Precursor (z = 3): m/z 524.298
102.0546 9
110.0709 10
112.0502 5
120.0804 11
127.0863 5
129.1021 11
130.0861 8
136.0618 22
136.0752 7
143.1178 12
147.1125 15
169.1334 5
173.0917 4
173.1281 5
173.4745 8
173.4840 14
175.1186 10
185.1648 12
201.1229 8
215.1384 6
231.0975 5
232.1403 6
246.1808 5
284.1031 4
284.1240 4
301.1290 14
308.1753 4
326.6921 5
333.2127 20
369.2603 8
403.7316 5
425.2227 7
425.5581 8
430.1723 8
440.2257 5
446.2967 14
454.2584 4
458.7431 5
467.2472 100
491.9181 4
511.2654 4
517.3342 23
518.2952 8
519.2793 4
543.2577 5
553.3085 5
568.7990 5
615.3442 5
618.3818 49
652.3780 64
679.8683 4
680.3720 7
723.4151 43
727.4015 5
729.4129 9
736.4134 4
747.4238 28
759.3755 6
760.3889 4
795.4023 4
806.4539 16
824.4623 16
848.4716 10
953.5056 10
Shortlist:
* VLRPADATETALSVK: 99%
Modified residues: none | Bonds covered: 12 of 14 | Stretches of unproven order: P4-D6
Fragment matches: [(147.1125, "y1+"), (246.1808, "y2+"), (333.2127, "y3+"), (446.2967, "y4+"), (517.3342, "y5+"), (618.3818, "y6+"), (747.4238, "y7+"), (848.4716, "y8+"), (679.8683, "y13++"), (736.4134, "y14++"), (369.2603, "b3+"), (652.3780, "b6+"), (326.6921, "b6++"), (723.4151, "b7+"), (824.4623, "b8+"), (953.5056, "b9+"), (129.1021, "y1-H2O+"), (130.0861, "y1-NH3+"), (215.1384, "y4-NH3++"), (729.4129, "y7-H2O+"), (727.4015, "y14-H2O++"), (806.4539, "b8-H2O+"), (403.7316, "b8-H2O++"), (185.1648, "a2+"), (518.2952, "prec-H2O+++"), (173.0917, "int AT"), (173.1281, "int LS-CO"), (201.1229, "int LS"), (231.0975, "int TE"), (284.1240, "int PAD"), (440.2257, "int RPAD"), (102.0546, "imm. E"), (680.3720, "y13++ iso1")]

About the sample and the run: The sample is from Alicyclobacillus acidoterrestris. The sample: material: cells; medium: AAM medium. Protease for the digest: trypsin. Note that the data were acquired on Q Exactive HF with HCD fragmentation.